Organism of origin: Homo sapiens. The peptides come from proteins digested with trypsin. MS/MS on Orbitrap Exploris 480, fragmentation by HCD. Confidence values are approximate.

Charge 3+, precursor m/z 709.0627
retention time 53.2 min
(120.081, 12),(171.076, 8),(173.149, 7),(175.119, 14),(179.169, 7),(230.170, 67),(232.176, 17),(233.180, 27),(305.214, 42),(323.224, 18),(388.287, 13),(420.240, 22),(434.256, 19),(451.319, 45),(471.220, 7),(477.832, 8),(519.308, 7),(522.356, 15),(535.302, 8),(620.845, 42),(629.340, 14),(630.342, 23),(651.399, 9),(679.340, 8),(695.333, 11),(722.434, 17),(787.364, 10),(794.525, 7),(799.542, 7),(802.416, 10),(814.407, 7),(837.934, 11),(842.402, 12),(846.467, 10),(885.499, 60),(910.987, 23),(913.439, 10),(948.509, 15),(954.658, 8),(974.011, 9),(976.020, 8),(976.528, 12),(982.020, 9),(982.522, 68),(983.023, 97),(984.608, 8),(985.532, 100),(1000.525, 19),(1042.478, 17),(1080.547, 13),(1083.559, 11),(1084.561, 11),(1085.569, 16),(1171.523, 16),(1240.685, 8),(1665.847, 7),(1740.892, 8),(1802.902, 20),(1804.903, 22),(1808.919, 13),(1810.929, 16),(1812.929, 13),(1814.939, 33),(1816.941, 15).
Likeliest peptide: unassigned
Measured neutral mass: 2124.166 Da